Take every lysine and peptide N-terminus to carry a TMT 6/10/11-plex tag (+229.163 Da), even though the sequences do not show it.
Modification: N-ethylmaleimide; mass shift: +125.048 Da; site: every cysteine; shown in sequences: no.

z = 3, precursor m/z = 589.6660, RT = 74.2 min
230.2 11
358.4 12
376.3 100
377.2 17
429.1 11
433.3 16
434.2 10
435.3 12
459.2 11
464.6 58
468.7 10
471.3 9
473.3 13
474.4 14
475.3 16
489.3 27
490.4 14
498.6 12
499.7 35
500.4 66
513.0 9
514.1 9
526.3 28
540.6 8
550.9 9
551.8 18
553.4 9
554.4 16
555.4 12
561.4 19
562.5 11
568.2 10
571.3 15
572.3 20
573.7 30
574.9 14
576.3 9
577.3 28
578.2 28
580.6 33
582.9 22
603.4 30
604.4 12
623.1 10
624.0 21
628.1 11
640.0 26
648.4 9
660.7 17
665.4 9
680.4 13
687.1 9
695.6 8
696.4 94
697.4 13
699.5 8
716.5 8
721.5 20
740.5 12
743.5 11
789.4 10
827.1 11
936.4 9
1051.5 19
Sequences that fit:
1. ISM[Oxidation]PDFDLNLK, almost certain
Chemical formula: C74[13C]8H133N15[15N]2O23S; Monoisotopic mass: 1765.9690 Da; Precursor error: +4.1 ppm; Cleavages seen: 7 of 10; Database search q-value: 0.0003; Source protein: AHNAK nucleoprotein (Ahnak, E9Q616); Order taken from the database: I1-M3, P4-D5
Labelled peaks: 376.3: y1, 489.3: y2, 603.4: y3, 716.5: y4, 577.3: b3, 789.4: b5, 936.4: b6, 468.7: b6++, 1051.5: b7, 526.3: b7++, 582.9: b8++, 640.0: b9++, 696.4: b10++, 471.3: y2-H2O, 573.7: b8-H2O++, 377.2: y1 isotope, 604.4: y3 isotope

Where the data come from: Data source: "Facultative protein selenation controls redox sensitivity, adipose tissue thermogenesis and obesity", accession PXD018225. The sample was obtained from Mus musculus. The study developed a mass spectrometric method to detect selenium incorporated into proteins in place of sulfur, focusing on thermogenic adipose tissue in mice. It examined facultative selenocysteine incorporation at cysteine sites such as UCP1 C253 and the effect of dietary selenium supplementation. The peptides result from digestion with trypsin. Acquisition: CID on LTQ Orbitrap Velos. MS2 resolution: low (0.5 m/z tolerance).